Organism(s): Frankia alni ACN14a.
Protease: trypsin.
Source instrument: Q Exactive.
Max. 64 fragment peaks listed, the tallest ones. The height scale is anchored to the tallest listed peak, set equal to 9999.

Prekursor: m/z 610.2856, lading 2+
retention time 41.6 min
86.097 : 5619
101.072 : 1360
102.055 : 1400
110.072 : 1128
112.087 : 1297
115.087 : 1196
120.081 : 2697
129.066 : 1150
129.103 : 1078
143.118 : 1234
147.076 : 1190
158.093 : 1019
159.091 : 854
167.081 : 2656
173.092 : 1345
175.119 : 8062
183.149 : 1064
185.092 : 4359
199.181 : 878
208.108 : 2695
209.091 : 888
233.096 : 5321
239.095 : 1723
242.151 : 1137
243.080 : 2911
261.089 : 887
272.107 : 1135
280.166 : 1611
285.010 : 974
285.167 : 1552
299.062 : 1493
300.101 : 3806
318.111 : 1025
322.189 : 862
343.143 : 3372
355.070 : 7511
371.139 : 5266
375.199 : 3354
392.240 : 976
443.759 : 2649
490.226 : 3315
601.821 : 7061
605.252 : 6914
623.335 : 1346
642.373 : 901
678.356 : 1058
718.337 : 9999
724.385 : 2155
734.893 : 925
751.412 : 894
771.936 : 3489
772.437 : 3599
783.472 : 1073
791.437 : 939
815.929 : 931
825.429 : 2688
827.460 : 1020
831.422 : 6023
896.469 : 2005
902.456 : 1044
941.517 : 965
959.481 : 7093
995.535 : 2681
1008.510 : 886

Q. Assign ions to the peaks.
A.
175.119  y1 +R
375.199  y3 +AE
490.226  y4 +D
605.252  y5 +D
718.337  y6 +L
831.422  y7 +L
902.456  y8 +A
959.481  y9 +G
261.089  b2 +EM
318.111  b3 +G
158.093  y1-NH3
243.080  b2-H2O
300.101  b3-H2O
371.139  b4-H2O
102.055  a1
233.096  a2
101.072  internal GA-CO
129.066  internal GA
242.151  internal GAL
86.097  immonium L/I
112.087  immonium R-NH3

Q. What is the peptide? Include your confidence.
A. EMGALLDDAER
P(correct): 0.99
Likely interfering peptide: QPVATTMAFVR/2 at m/z 610.83, with y5 623.335, y6 724.385, y7 825.429, y8 896.469, y9 995.535